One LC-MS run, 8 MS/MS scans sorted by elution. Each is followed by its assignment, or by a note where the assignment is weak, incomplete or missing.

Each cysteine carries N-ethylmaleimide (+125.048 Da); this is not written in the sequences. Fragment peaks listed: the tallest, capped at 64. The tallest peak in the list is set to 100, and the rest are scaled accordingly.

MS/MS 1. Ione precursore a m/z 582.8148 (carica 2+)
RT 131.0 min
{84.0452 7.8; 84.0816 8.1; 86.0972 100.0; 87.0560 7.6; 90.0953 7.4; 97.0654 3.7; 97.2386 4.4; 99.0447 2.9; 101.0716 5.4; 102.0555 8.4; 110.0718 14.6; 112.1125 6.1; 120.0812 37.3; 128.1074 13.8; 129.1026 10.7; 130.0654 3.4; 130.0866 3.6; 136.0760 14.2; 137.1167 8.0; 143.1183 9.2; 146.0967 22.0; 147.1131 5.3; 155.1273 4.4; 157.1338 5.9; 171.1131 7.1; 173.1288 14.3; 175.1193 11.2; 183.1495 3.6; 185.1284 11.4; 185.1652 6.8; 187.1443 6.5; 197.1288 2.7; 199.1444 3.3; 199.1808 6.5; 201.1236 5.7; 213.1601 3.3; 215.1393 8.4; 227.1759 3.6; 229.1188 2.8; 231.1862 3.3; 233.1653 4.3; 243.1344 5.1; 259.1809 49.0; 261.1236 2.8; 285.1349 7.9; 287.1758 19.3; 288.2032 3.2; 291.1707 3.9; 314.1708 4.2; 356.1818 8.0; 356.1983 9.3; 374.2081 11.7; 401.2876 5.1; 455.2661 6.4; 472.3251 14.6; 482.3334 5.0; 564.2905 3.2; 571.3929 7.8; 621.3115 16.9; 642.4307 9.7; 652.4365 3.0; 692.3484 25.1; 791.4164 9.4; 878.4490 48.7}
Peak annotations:
ion	m/z
immonium L/I	86.0972
a2	259.1809
y8	878.4490
immonium F	120.0812
y6	692.3484
b2	287.1758
y5	621.3115
b3	374.2081
y1	175.1193
y7	791.4164
b3-H2O	356.1983
internal VA-CO	143.1183
immonium Q-NH3	84.0452
immonium N	87.0560
internal VA	171.1131
b4-H2O	455.2661
a1	112.1125
immonium Q	101.0716
y4	564.2905
Proposed peptide: (+26)-IFSVAGFQNR
Chance of being right: 0.80

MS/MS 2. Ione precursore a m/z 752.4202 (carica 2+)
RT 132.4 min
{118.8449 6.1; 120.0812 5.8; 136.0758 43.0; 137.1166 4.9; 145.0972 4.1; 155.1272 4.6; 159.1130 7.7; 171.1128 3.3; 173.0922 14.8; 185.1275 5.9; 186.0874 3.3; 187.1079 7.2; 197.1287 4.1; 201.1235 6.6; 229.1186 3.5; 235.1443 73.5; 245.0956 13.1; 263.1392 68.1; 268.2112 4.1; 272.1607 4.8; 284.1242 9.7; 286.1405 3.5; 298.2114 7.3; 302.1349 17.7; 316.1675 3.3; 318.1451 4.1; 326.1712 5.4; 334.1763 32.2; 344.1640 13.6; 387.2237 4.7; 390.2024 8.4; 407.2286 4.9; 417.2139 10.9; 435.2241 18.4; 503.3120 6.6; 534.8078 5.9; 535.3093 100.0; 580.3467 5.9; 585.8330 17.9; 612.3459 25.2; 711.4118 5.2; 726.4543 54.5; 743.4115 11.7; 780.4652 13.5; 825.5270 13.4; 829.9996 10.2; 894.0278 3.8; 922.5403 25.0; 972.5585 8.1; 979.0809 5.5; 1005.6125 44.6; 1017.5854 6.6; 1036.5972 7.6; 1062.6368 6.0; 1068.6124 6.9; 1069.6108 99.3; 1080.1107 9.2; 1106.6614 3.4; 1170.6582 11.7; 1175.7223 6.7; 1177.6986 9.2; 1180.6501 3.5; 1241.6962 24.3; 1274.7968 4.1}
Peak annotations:
ion	m/z
y9++	535.3093
y9	1069.6108
a2	235.1443
b2	263.1392
y6	726.4543
y9-CH4SO	1005.6125
immonium Y	136.0758
b3	334.1763
y11-H2O++	612.3459
y11	1241.6962
b4	435.2241
y10++	585.8330
internal AT	173.0922
internal PM(ox)V	344.1640
y7	825.5270
internal PM(ox)	245.0956
y10	1170.6582
parent-H2O++	743.4115
b4-H2O	417.2139
y11-CH4SO	1177.6986
y8	972.5585
y2	298.2114
y9-CH4SO++	503.3120
y1	185.1275
immonium F	120.0812
a4	407.2286
internal VAT	272.1607
internal VP	197.1287
internal AT-CO	145.0972
y10-CH4SO	1106.6614
internal VA	171.1128
b3-H2O	316.1675
Proposed peptide: YVATPM(ox)VPFAILR(+10)
Chance of being right: 0.99

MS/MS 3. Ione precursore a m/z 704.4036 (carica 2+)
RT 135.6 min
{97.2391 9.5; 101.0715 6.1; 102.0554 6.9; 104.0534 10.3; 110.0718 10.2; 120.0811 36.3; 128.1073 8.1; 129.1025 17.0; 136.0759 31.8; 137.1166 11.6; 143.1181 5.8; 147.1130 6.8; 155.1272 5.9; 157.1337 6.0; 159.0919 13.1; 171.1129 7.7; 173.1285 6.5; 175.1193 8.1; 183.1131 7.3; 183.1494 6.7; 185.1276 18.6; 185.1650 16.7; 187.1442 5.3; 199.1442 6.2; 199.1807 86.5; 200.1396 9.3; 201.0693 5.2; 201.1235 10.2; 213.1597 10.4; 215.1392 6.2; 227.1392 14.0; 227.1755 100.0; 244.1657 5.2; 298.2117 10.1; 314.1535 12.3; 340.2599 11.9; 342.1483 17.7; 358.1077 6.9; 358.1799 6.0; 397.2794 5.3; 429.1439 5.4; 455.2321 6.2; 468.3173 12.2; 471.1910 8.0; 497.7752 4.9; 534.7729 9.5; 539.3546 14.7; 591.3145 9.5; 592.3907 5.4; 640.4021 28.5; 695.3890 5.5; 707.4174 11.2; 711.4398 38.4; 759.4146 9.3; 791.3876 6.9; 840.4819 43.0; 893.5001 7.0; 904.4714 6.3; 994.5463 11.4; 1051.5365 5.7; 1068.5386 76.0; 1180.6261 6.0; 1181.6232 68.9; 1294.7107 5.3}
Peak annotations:
ion	m/z
b2	227.1755
a2	199.1807
y9	1068.5386
y10	1181.6232
y8	840.4819
y7	711.4398
y6	640.4021
y1	185.1276
internal LC	342.1483
internal VL-CO	185.1650
y5	539.3546
internal LC-CO	314.1535
y4	468.3173
b3	340.2599
internal VL	213.1597
y2	298.2117
y9++	534.7729
y10++	591.3145
internal LCE	471.1910
internal AV	171.1129
internal CE	358.1077
immonium E	102.0554
internal LLC	455.2321
internal AV-CO	143.1181
parent-H2O++	695.3890
internal CEA	429.1439
y3	397.2794
y11	1294.7107
Proposed peptide: ILLCEATAAVLR(+10)
Chance of being right: 0.99

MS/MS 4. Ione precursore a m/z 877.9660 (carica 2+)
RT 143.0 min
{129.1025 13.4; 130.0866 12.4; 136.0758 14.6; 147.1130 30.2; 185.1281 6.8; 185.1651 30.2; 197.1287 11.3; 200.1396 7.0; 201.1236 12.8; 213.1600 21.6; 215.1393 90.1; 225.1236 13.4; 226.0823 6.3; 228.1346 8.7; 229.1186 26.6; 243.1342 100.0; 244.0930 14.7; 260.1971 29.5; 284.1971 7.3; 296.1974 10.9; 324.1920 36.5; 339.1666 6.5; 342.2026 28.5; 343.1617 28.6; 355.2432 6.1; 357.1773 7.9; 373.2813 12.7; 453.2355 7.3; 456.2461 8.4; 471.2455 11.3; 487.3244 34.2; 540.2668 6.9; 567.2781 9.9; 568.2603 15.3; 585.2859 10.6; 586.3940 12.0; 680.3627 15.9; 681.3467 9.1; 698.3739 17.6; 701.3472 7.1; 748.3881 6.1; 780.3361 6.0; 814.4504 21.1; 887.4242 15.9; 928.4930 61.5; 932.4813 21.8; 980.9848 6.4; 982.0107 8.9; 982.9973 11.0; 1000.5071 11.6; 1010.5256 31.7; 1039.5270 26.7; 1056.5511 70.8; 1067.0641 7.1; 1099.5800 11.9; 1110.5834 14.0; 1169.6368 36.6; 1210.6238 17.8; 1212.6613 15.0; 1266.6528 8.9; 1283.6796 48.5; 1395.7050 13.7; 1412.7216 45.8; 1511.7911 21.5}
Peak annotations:
ion	m/z
b2	243.1342
a2	215.1393
y8	1056.5511
y7	928.4930
y10	1283.6796
y11	1412.7216
y9	1169.6368
b3-H2O	324.1920
y4	487.3244
y1	147.1130
internal IV-CO	185.1651
y2	260.1971
internal VEN	343.1617
b3	342.2026
y8-NH3	1039.5270
internal VE	229.1186
internal IV	213.1600
y12	1511.7911
y6	814.4504
b6	698.3739
b6-H2O	680.3627
b5-NH3	568.2603
internal EN	244.0930
y11-NH3	1395.7050
b2-H2O	225.1236
y1-H2O	129.1025
internal VE-CO	201.1236
y3	373.2813
y1-NH3	130.0866
y5	586.3940
b4	471.2455
b5	585.2859
b5-H2O	567.2781
b6-NH3	681.3467
y10-NH3	1266.6528
internal NL	228.1346
internal IVEN	456.2461
internal ENL	357.1773
b4-H2O	453.2355
internal NL-CO	200.1396
internal ENL-H2O	339.1666
internal EN-H2O	226.0823
Proposed peptide: EIVENLQNCVNLLK isolated at M+1
Chance of being right: 0.99

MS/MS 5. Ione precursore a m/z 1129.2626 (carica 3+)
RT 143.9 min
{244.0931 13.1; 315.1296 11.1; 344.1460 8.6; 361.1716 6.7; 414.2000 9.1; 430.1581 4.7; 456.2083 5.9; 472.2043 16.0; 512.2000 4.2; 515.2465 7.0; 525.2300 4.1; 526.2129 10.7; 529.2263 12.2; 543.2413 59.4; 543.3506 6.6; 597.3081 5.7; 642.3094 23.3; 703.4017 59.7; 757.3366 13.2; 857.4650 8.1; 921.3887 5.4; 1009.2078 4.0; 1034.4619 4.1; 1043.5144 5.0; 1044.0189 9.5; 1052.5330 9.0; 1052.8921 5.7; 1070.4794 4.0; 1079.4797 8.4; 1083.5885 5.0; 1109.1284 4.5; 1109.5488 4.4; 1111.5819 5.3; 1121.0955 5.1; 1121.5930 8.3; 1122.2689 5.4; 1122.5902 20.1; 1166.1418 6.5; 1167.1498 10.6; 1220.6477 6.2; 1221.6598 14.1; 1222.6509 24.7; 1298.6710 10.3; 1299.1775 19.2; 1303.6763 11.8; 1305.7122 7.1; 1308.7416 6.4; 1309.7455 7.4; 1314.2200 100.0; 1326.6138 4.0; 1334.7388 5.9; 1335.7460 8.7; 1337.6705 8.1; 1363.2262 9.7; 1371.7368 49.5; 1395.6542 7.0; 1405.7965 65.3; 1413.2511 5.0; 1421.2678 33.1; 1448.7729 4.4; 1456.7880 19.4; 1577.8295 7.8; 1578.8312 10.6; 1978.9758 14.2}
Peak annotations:
ion	m/z
y23++	1314.2200
y12	1405.7965
y12++	703.4017
b5	543.2413
y24++	1371.7368
y25++	1421.2678
b6	642.3094
parent-H2O+++	1122.5902
y26++	1456.7880
b4	472.2043
b18	1978.9758
y21-NH3++	1221.6598
b7	757.3366
internal DQ	244.0931
internal DQA	315.1296
b5-NH3	526.2129
y24-NH3++	1363.2262
internal DQAV	414.2000
b3	344.1460
y7	857.4650
y11 isotope	1309.7455
y23-NH3++	1305.7122
a5	515.2465
y20++	1166.1418
y11	1308.7416
y5	597.3081
y19++	1109.1284
b5-H2O	525.2300
Proposed peptide: DIDQAVDPAQNEDVLNKLPPQLLFIHQGQK isolated at M+2
Chance of being right: 0.90

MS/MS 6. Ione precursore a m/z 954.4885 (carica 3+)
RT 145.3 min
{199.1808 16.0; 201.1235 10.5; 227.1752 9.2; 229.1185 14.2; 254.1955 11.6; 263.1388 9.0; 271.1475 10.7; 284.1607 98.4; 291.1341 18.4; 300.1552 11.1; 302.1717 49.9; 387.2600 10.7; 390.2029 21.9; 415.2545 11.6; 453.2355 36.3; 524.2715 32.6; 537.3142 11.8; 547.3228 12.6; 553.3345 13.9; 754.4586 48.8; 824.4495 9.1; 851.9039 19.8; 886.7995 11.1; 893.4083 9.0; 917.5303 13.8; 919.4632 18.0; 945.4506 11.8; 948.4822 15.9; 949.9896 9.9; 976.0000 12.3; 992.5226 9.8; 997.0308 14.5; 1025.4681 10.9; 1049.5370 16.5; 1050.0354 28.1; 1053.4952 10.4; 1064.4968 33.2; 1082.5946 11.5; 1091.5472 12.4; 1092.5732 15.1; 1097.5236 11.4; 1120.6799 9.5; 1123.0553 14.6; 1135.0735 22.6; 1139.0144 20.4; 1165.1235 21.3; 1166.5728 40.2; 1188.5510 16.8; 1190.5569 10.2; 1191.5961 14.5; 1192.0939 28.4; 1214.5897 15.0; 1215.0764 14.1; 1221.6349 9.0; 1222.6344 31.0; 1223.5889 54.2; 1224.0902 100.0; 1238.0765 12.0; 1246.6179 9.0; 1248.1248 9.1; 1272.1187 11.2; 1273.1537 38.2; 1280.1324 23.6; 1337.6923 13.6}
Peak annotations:
ion	m/z
y21++ isotope	1224.0902
b3-H2O	284.1607
y21++	1223.5889
b3	302.1717
y7	754.4586
y20++	1166.5728
y21-CH4SO++ isotope	1192.0939
y18++ isotope	1050.0354
y22++	1280.1324
y16++	919.4632
y18++	1049.5370
parent-NH3+++	948.4822
y21-H2O++	1214.5897
y19++	1123.0553
y21-CH4SO++	1191.5961
y21-NH3++	1215.0764
y8	917.5303
y17++	976.0000
b4	415.2545
a4	387.2600
b8-NH3	893.4083
Proposed peptide: STLINSM(ox)FLSDIYNAEQYPGPSLRK isolated at M+1
Chance of being right: 0.90

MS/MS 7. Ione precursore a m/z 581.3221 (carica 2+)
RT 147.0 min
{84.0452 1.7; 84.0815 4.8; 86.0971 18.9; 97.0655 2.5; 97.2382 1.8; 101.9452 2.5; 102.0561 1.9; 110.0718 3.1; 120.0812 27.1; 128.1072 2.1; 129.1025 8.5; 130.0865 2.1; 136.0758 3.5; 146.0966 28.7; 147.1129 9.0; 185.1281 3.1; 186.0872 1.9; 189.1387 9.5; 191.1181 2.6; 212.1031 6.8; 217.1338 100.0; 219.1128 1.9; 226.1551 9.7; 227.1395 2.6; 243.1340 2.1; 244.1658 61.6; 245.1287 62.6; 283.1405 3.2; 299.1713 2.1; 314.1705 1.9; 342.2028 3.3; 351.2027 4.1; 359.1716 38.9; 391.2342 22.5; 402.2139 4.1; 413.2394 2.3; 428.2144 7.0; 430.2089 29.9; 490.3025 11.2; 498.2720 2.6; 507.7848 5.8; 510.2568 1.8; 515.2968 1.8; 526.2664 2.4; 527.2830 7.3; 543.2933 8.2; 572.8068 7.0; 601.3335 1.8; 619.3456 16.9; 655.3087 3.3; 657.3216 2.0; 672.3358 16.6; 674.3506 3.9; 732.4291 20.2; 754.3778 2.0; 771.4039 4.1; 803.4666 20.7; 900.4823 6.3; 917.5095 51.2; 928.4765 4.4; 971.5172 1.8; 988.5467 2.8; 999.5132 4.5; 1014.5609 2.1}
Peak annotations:
ion	m/z
a2	217.1338
b2	245.1287
y2	244.1658
y8	917.5095
b3	359.1716
b4	430.2089
a1	146.0966
immonium F	120.0812
y3	391.2342
y7	803.4666
y6	732.4291
immonium L/I	86.0971
y5	619.3456
b6	672.3358
y4	490.3025
y2-H2O	226.1551
y1	147.1129
y1-H2O	129.1025
b5	543.2933
internal NALE	428.2144
parent-NH3++	572.8068
y8-NH3	900.4823
immonium K-NH3	84.0815
a4	402.2139
b7	771.4039
b6-NH3	655.3087
internal LEV	342.2028
internal AL	185.1281
y9	988.5467
y2-NH3	227.1395
b5-NH3	526.2664
internal ALEV	413.2394
internal NAL	299.1713
y1-NH3	130.0865
internal LE	243.1340
b7-NH3	754.3778
internal ALE	314.1705
internal AN	186.0872
immonium E	102.0561
a5	515.2968
y9-NH3	971.5172
y5-H2O	601.3335
immonium E-H2O	84.0452
Proposed peptide: (+26)-FANALEVFPK
Chance of being right: 0.80

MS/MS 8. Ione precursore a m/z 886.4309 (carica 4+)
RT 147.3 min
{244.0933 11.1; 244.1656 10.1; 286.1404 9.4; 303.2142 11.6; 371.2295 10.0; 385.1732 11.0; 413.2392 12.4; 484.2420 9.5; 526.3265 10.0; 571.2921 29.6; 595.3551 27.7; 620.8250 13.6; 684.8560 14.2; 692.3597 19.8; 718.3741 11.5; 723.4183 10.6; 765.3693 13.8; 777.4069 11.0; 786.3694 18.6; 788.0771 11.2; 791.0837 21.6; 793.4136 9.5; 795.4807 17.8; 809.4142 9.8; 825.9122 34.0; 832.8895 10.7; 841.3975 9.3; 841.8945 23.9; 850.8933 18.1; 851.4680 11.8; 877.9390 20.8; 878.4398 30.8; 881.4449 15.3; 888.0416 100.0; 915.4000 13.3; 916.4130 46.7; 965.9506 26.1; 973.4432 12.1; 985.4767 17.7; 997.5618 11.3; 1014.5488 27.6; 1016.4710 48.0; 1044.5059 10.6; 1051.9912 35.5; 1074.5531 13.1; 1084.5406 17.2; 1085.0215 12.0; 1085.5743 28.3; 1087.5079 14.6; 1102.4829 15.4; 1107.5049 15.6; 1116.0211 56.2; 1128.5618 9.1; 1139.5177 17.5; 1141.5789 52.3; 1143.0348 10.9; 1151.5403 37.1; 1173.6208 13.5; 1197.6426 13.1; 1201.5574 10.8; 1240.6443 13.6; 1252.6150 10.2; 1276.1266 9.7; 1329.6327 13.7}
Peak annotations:
ion	m/z
y20++	1116.0211
b11	1141.5789
y17++	1016.4710
y15++	916.4130
y21++	1151.5403
y18++	1051.9912
b11++	571.2921
y16++	965.9506
y14-H2O++	841.8945
y13++	786.3694
y14++	850.8933
y20-NH3++	1107.5049
y9	1102.4829
y19++	1087.5079
b14++	684.8560
b12++	620.8250
b12	1240.6443
b4	413.2392
y8	973.4432
y2	303.2142
internal ADG	244.0933
y21-NH3++	1143.0348
y10	1201.5574
internal IKE	371.2295
b5	526.3265
b25-H2O++	1276.1266
internal DVA	286.1404
Proposed peptide: ILADIKEADGDVAGAATVMEELQVETYGSM(ox)DKR isolated at M+1
Chance of being right: 0.99

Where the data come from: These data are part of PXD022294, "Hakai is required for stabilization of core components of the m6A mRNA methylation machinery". The material is from Drosophila melanogaster. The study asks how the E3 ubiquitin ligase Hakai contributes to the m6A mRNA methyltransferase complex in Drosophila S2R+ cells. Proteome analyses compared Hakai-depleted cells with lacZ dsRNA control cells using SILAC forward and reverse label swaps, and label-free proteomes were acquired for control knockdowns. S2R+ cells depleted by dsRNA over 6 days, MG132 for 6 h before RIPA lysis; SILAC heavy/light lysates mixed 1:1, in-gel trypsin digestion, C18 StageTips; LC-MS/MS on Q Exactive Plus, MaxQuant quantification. Conditions of this sample: strain: S2R+; material: cells; silac mix: Hakai knockdown (heavy) vs lacZ control knockdown (light), forward. Digestion was done with trypsin. MS/MS on Q Exactive Plus, fragmentation by HCD.